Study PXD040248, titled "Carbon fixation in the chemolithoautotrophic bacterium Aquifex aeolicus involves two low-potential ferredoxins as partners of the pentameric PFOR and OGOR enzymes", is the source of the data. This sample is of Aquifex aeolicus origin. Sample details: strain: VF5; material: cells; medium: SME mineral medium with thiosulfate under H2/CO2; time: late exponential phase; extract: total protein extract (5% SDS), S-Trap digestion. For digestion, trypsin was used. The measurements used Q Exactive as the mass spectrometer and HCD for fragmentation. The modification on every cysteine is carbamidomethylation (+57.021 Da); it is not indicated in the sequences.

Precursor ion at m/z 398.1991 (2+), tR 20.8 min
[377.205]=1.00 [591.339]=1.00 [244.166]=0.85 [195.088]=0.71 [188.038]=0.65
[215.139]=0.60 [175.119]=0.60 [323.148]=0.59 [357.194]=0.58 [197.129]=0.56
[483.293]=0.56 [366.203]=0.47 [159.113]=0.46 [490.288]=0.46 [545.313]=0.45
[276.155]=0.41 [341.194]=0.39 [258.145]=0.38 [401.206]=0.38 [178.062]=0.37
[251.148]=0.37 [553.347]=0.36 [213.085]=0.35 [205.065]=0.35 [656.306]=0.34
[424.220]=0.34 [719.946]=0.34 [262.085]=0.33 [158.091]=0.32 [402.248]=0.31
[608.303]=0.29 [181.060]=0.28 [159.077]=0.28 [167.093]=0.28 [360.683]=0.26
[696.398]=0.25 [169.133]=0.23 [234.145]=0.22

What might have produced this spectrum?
{"GM[Oxidation]TITEK": 0.99}

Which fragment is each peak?
mz,ion
377.21,y3
591.34,y5
366.20,prec-CH4SO²⁺
490.29,y4
276.16,y2
258.15,y2-H2O
205.07,b2
360.68,y6-H2O²⁺

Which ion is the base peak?
The ion y3 gives the peak at m/z 377.205; it corresponds to the last 3 residues (TEK), charge 1+.

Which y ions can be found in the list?
y2, y3, y4 and y5.

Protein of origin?
3-isopropylmalate dehydratase large subunit (leuC, O67078), residues 2 to 8.